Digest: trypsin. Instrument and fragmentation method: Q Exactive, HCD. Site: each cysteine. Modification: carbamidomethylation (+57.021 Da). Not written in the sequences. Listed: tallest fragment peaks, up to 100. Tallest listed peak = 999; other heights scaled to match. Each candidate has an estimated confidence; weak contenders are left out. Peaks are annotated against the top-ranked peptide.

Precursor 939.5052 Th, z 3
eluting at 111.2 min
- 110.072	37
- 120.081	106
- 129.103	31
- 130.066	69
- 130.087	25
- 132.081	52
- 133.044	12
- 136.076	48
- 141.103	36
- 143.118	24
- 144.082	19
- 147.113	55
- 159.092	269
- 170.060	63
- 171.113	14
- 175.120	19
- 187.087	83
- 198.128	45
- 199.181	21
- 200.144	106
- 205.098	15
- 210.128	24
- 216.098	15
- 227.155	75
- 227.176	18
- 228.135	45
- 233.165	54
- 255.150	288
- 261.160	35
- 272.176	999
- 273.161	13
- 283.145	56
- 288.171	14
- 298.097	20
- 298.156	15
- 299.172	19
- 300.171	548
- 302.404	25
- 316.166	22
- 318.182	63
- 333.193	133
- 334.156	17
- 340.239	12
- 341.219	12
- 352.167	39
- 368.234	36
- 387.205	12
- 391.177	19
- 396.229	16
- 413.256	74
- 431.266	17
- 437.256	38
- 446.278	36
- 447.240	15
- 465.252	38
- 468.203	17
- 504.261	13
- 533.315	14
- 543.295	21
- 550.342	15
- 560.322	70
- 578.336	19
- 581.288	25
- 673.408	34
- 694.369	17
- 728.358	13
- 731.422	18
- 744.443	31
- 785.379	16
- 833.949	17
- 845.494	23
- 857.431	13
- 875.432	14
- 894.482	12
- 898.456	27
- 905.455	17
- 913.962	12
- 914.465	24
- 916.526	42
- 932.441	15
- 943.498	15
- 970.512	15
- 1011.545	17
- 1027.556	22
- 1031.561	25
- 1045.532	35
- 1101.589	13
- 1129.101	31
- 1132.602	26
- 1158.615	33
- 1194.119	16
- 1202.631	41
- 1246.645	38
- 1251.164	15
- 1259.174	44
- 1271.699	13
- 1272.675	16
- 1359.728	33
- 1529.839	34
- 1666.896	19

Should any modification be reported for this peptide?
Modifications to report: none.

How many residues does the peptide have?
Residues: 24.

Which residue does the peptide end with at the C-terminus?
Lysine, symbol K.

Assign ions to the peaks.
y1 +K (147.11), y2 +W (333.19), y3 +L (446.28), y5 +LN (673.41), y6 +A (744.44), y7 +T (845.49), y8 +A (916.53), y9 +D (1031.56), y10 +T (1132.60), y11 +N (1246.65), y12 +L (1359.73), y14 +GI (1529.84), y15 +H (1666.90), y15^2 (833.95), y16^2 +C (913.96), y17^2 +L (970.51), y21^2 (1202.63), y22^2 +I (1259.17), b2 +WI (300.17), b3 +I (413.26), b4 +F (560.32), b20^2 (1129.10), y1-H2O (129.10), y1-NH3 (130.09), y2-NH3 (316.17), y4-NH3 (543.30), y16-NH3^2 (905.46), y21-NH3^2 (1194.12), a2 (272.18), internal GI-CO (143.12), internal GI (171.11), internal II-CO (199.18), internal FG (205.10), internal NT (216.10), internal II (227.18), internal LN (228.14), internal IF-CO (233.17), internal IF (261.16), internal CH (298.10), internal ALN (299.17), internal IFG (318.18), internal ILN (341.22), internal FGF (352.17), internal ILC (387.21), internal IIFG (431.27), internal IFGF (465.25), internal LCHG (468.20), H immonium (110.07), F immonium (120.08), C(cam) immonium (133.04), W immonium (159.09), y16^2 isotope (914.47)

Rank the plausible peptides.
WIIFGFILCHGILNTDATALNLWK
Probability: 99%

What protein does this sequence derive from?
Nck-associated protein 1 (NCKAP1, Q9Y2A7), residues 261 to 284.